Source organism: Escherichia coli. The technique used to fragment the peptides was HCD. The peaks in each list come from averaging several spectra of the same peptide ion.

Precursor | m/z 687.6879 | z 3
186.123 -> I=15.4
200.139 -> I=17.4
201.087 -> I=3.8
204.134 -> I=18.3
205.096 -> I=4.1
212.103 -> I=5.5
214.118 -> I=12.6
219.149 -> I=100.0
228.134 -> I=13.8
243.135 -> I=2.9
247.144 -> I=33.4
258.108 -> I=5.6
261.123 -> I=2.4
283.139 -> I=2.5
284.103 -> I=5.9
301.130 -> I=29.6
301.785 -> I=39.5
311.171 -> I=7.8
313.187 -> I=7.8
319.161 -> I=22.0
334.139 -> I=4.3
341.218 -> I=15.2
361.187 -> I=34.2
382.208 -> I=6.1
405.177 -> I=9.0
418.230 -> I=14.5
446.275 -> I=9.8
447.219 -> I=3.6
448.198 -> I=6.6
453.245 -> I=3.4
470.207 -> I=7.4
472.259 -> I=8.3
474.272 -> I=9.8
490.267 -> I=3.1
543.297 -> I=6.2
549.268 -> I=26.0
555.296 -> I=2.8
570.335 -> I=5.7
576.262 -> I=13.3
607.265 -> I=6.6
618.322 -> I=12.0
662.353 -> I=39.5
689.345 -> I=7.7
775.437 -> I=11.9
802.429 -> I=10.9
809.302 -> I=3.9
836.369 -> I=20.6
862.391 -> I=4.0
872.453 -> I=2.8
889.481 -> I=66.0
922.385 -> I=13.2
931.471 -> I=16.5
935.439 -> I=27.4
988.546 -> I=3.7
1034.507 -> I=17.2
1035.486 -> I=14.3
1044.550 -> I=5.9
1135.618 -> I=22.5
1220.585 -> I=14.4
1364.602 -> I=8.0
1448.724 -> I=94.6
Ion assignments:
204.134  y2+
319.161  y3+
418.230  y4+
549.268  y5+
662.353  y6+
775.437  y7+
889.481  y8+
988.546  y9+
1135.618  y10+
205.096  b2+
186.123  y2-H2O+
872.453  y8-NH3+
341.218  internal-NIL
361.187  internal-FVN
446.275  internal-AKFV
472.259  internal-NILM
474.272  internal-FVNI
Suggested sequence: FGS[+79.9663]ELLAKFVNILMVDGK
Confidence: almost certain
Modifications: phosphorylation on S3
Calculated mass: 2060.0418 Da
Intensity explained: 34%
Backbone bonds with an ion: 10 of 17
Source protein: Small ribosomal subunit protein uS7 (rpsG, P02359)
Stretches of unproven order: F1-G2, S3-K8, G17-K18